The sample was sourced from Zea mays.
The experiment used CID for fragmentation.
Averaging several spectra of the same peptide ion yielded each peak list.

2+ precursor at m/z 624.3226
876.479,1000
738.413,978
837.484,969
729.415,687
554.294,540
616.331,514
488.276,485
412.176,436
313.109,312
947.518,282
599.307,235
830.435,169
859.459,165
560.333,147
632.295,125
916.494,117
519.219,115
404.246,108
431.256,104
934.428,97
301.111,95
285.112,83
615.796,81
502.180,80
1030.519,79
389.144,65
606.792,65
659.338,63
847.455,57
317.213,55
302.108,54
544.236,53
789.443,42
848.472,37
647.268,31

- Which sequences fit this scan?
  GNEAFLQGGGGLK
Reliability: near certain
Competing matches: -

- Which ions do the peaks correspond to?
  301.111 → b3
317.213 → y3
431.256 → y5
488.276 → y6
502.180 → b5-NH3
519.219 → b5
599.307 → y7-NH3
615.796 → p-NH3²⁺
616.331 → y7
632.295 → b6
729.415 → y8
859.459 → y9-NH3
876.479 → y9
947.518 → y10

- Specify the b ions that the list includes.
  b3, b5 and b6.

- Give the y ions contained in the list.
  y3, y5, y6, y7, y8, y9 and y10.

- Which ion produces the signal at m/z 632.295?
  The ion observed at m/z 632.295 is b6. It represents the first 6 residues (GNEAFL), charge 1+.